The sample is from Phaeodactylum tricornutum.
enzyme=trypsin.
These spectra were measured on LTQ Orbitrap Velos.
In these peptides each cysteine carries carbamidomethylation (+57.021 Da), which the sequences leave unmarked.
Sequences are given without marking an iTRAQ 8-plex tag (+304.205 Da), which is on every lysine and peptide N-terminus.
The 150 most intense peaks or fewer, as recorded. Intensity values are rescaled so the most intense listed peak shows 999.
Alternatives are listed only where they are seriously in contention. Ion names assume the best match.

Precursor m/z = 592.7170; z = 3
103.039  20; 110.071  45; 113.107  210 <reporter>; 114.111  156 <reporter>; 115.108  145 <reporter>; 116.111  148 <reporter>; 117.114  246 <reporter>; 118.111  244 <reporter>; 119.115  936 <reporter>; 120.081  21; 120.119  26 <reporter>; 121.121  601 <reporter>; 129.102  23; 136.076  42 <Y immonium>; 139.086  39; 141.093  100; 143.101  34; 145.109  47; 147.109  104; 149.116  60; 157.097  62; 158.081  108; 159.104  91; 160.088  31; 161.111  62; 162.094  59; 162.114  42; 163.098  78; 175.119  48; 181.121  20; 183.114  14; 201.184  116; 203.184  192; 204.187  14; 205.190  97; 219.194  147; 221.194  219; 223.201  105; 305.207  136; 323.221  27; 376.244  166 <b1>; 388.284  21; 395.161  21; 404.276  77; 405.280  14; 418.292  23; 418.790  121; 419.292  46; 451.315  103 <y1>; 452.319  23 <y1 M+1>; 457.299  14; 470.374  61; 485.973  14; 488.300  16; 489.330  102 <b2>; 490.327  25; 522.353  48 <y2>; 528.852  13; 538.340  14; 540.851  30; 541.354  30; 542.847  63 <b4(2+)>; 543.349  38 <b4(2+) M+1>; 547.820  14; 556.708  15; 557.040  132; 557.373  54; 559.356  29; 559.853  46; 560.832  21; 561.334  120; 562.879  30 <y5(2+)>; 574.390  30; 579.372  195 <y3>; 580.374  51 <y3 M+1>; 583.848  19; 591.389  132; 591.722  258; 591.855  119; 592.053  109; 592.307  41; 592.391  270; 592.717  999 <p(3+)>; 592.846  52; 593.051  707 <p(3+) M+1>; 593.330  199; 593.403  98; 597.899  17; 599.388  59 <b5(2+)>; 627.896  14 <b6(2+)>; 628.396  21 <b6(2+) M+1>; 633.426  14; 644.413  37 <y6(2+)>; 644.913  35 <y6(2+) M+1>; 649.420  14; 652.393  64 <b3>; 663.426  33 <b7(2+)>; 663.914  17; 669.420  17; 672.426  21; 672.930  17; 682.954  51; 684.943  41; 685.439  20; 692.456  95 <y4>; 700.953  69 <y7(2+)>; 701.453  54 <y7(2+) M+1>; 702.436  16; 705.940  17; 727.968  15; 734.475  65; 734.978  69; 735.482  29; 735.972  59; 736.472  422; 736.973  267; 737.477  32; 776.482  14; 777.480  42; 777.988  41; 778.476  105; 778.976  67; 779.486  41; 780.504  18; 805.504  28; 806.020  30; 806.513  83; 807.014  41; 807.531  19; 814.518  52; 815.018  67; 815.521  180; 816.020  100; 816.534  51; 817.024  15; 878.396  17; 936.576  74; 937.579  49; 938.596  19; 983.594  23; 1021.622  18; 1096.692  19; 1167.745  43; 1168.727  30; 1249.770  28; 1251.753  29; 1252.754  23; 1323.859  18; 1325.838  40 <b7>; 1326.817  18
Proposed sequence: AIYKLGAK 99%
Mass error: -8.2 ppm | Share of listed intensity explained: 45% | Cleavages seen: 7 of 7 | Taxon: Phaeodactylum tricornutum | Measured neutral mass: 1775.129 Da | Residues the ladder does not order: none